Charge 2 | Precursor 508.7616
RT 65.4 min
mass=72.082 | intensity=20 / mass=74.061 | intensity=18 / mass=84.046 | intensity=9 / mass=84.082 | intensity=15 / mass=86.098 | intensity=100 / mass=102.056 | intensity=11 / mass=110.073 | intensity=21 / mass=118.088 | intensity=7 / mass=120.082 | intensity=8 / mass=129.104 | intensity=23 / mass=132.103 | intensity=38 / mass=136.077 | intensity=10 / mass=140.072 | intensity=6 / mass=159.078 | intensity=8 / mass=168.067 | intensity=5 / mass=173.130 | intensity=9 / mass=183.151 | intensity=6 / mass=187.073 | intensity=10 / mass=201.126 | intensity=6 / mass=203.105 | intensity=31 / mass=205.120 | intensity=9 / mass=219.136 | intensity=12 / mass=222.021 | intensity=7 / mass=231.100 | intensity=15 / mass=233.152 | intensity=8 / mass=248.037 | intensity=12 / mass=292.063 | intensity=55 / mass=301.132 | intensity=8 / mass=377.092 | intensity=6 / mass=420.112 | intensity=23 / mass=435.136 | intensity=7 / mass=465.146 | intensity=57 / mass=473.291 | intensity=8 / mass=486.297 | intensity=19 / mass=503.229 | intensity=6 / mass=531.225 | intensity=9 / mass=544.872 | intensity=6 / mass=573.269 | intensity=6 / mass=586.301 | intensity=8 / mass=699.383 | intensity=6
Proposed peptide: TEYHPLGSL (99%)
Modified residues: none | Chemical formula: C46H69N11O15 | Calculated monoisotopic mass: 1015.4975 Da | Matched intensity: 48% | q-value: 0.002 | Organism: Homo sapiens | Measured neutral mass: 1015.509 Da
Marked peaks: 74.061 a1, 84.046 Imm-E-H2O, 86.098 Imm-L/I, 102.056 Imm-E, 110.073 Imm-H, 132.103 y1, 136.077 Imm-Y, 201.126 y2-H2O, 203.105 a2, 219.136 y2, 231.100 b2, 301.132 internal YH, 486.297 y5, 503.229 a4, 531.225 b4

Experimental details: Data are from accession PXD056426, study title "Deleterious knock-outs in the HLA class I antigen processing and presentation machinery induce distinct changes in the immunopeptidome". Species sampled: Homo sapiens. Keep in mind that nobody digested this sample with a protease before measuring it. The mass spectrometer used was Q Exactive HF, with HCD as the fragmentation method.